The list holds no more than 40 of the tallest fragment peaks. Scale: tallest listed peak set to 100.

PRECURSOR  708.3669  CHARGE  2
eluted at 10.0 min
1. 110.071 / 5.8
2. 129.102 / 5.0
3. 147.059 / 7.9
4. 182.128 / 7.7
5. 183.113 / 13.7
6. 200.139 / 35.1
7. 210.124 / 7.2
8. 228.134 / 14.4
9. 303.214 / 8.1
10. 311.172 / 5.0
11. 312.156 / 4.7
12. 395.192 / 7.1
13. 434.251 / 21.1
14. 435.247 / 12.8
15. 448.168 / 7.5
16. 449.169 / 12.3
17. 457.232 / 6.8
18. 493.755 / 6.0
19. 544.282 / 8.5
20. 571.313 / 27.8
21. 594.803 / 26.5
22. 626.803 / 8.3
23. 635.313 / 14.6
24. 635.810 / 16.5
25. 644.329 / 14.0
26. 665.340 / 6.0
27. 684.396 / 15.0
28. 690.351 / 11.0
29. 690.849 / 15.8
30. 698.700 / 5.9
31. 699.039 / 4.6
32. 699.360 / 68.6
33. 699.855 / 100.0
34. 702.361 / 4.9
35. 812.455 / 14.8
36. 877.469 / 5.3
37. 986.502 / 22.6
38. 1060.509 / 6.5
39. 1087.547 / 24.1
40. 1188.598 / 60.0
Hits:
1. QVTTC(pam)QLHMRK	0.90
Monoisotopic mass: 1414.7173 Da | Intensity explained: 78% | Bonds covered: 9 of 10 | From protein: 4Fe-4S ferredoxin iron-sulfur binding domain protein (Amuc_0984, B2UQS8) | Position in protein: 84-94 | Organism: Akkermansia muciniphila | Measured neutral mass: 1414.719 Da
Interpreted peaks:
- 699.855: prec-NH3++
- 699.360: prec-H2O++
- 1188.598: y9
- 200.139: a2
- 571.313: y4
- 594.803: y9++
- 1087.547: y8
- 986.502: y7
- 434.251: y3
- 635.810: b10++ 13C
- 684.396: y5
- 812.455: y6
- 635.313: b10++
- 228.134: b2
- 544.282: y8++
- 626.803: b10-NH3++
- 303.214: y2
- 210.124: b2-H2O
- 493.755: y7++
- 110.071: imm(H)
- 129.102: y1-H2O
- 311.172: b3-H2O
- 312.156: b3-NH3

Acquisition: Species: Akkermansia muciniphila ATCC BAA-835. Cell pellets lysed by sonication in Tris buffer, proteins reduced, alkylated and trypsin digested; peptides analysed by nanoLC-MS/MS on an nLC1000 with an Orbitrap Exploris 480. Recorded for this sample: strain: MucT (ATCC BAA-835); material: cells; medium: basal medium; treatment: vehicle control; time: 12 h. Protease for the digest: trypsin. Spectra from Orbitrap Exploris 480, fragmentation method HCD.